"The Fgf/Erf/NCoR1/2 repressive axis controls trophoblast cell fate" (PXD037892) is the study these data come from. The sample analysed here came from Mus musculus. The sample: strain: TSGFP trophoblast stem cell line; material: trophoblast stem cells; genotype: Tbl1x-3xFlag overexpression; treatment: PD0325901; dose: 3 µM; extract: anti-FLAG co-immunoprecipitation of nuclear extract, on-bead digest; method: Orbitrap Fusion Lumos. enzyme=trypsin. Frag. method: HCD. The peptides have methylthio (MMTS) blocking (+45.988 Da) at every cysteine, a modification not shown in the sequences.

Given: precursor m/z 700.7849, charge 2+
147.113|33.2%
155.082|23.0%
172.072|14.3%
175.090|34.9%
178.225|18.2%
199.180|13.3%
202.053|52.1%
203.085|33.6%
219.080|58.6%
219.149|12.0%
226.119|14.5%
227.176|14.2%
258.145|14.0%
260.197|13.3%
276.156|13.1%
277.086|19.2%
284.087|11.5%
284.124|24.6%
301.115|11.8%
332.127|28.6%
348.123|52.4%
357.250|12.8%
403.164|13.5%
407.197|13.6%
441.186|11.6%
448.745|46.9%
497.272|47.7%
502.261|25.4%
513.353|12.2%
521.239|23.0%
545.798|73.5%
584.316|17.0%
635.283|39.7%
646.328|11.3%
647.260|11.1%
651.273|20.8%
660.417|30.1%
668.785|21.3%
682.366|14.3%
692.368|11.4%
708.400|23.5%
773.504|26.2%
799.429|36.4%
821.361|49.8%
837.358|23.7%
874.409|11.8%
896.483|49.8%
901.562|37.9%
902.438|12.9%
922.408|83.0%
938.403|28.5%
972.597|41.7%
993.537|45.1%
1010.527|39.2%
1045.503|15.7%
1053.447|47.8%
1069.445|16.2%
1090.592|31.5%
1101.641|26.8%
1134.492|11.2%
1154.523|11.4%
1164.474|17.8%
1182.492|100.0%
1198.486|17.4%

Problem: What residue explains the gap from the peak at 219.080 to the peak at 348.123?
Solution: Subtraction gives 129.043, which matches the residue mass of glutamate (E) (129.043).

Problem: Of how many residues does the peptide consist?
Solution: The peptide has 11 residues.

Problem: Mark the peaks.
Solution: y1 (147.113); b2-CH4SO (155.082); b2 (219.080); y2-H2O (258.145); y2 (276.156); b3-CH4SO (284.124); b3 (348.123); y3 (407.197); y4 (521.239); y5 (635.283); precursor-CH4SO²⁺ (668.785); y6 (821.361); y7 (922.408); y8 (1053.447); y9-H2O (1164.474); y9 (1182.492)

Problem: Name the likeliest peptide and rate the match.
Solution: AM[Oxidation]EMTWNNMEK
ID confidence: 99%